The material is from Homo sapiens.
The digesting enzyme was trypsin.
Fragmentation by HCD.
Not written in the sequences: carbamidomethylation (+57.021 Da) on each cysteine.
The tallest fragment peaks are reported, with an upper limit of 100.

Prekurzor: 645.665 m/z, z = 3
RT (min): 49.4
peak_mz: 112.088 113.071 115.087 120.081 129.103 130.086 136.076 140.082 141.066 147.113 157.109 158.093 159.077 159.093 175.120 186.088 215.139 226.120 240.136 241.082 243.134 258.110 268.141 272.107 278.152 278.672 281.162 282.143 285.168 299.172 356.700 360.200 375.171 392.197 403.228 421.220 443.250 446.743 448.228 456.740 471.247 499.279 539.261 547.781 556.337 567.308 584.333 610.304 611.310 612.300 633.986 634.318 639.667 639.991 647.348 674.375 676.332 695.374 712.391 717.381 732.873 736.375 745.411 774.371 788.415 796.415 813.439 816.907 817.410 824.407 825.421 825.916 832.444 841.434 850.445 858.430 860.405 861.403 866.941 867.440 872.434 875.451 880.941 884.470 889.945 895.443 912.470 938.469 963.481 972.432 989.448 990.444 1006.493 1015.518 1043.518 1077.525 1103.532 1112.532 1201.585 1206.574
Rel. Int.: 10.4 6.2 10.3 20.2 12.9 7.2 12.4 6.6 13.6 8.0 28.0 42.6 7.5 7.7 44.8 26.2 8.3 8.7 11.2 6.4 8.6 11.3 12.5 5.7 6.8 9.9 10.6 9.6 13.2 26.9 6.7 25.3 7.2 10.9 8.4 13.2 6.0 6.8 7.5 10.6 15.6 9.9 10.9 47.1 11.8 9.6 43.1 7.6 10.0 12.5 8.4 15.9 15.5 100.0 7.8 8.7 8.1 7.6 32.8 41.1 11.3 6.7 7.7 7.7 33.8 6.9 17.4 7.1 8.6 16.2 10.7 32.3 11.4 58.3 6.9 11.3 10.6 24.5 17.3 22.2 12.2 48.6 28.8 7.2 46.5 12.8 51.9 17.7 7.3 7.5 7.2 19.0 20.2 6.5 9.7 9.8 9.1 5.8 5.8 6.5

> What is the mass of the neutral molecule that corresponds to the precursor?
Result 1933.973 Da; calc: (m/z − 1.00728) × 3.

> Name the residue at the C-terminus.
Arginine, written R.

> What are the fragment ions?
y1: 175.12
y3: 360.20
y7^2+: 403.23
y8^2+: 446.74
y10^2+: 547.78
y11^2+: 612.30
y12^2+: 676.33
y13^2+: 732.87
y14^2+: 825.92
y15^2+: 889.95
b2: 285.17
b3: 471.25
b4: 584.33
b5: 712.39
b5^2+: 356.70
b6: 841.43
b6^2+: 421.22
b7: 912.47
b7^2+: 456.74
b8: 1043.52
b10: 1201.59
b14^2+: 816.91
b15^2+: 880.94
y1-H2O: 157.11
y1-NH3: 158.09
y4-NH3: 499.28
y6-NH3: 717.38
y7-NH3: 788.42
y8-NH3: 875.45
y9-NH3: 1006.49
y10-NH3: 1077.53
y11-NH3: 1206.57
y14-NH3^2+: 817.41
b2-NH3: 268.14
b4-NH3: 567.31
b6-NH3: 824.41
b7-NH3: 895.44
b7-NH3^2+: 448.23
b9-H2O: 1112.53
b15-NH3^2+: 872.43
a3: 443.25
a4: 556.34
a6: 813.44
a8: 1015.52
prec-H2O^3+: 639.67
prec-NH3^3+: 639.99
int. SA-H2O: 141.07
int. SA: 159.08
int. GQ: 186.09
int. QE: 258.11
immonium R-NH3: 112.09
immonium F: 120.08
immonium W: 159.09

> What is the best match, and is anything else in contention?
RQWLQEAMSAAFRGQR
Probability correct: 99%